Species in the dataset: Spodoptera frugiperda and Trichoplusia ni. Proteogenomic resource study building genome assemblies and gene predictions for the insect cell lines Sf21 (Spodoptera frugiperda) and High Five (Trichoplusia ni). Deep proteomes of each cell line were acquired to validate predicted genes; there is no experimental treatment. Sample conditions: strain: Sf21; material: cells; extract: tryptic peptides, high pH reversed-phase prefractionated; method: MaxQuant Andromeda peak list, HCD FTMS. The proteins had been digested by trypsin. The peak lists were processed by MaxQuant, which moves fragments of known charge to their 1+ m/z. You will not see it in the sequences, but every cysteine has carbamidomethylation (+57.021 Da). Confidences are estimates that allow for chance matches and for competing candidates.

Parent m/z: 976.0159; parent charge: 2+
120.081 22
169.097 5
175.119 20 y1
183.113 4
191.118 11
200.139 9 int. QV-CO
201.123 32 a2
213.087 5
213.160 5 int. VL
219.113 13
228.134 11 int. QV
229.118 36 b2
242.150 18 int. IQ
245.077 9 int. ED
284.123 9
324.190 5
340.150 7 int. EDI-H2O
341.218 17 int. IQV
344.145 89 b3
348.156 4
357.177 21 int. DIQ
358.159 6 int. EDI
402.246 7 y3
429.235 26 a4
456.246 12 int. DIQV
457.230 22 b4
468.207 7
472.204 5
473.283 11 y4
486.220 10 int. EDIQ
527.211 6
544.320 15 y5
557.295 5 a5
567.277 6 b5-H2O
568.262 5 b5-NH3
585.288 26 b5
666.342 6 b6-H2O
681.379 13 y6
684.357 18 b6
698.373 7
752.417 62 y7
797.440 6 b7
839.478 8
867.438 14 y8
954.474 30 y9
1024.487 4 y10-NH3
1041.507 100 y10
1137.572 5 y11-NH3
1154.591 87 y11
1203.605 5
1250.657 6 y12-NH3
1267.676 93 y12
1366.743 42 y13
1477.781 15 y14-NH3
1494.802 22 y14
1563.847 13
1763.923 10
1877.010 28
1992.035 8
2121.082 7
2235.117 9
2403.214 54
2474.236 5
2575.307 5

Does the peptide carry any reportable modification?
Negative.

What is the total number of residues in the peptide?
Number of residues: 18.

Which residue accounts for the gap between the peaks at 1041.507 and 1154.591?
Taking the difference yields 113.084, in agreement with leucine or isoleucine (L/I), residue mass 113.084.

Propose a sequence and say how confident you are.
VEDIQVLLSSDAHAANLR
Reliability: confident